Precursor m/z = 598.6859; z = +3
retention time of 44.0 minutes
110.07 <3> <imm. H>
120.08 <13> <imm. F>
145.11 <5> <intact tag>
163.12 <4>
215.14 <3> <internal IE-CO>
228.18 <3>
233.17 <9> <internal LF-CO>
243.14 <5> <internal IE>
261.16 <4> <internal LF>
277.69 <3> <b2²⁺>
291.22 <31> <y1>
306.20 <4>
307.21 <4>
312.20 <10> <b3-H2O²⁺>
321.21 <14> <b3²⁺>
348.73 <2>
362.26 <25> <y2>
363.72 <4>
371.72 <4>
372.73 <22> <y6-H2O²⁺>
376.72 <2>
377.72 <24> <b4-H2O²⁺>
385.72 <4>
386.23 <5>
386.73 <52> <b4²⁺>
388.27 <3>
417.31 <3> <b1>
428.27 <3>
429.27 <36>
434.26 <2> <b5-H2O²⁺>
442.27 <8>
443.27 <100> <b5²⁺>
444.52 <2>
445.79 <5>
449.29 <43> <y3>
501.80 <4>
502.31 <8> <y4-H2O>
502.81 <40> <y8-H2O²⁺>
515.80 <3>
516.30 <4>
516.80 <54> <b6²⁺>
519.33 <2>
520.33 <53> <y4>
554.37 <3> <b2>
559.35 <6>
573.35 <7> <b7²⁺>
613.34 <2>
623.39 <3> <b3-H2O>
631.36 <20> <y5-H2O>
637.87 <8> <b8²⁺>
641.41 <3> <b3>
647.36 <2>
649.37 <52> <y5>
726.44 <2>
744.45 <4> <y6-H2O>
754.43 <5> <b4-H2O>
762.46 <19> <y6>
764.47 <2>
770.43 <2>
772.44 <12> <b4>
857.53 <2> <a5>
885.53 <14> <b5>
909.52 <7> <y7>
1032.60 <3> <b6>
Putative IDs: {"[+144.1021]-K[+144.1021]HSMLFIEASAK[+144.1021]": "99%"}
Mods: an iTRAQ 4-plex tag on the N-terminus, an iTRAQ 4-plex tag on K1 and an iTRAQ 4-plex tag on K12; Elemental formula: C73[13C]9H136N19[15N]3O20S; Precursor error: +6.9 ppm; Intensity explained: 85%; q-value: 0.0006; From protein: Ras-related protein Rab-18 (RAB18, Q9NP72); Location: 142-153; Protein's organism: Homo sapiens; Measured neutral mass: 1793.036 Da; Residues whose order the peaks leave open: none

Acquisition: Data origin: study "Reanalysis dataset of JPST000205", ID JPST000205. Sample: Homo sapiens. Quantitative proteomics comparing a metastatic clone of the colorectal cancer cell line HCT116 with its non-metastatic parent clone. Samples were iTRAQ 4-plex labelled (metastatic: 116/117. The peptides come from proteins digested with trypsin. Analysis was carried out on LTQ Orbitrap Velos.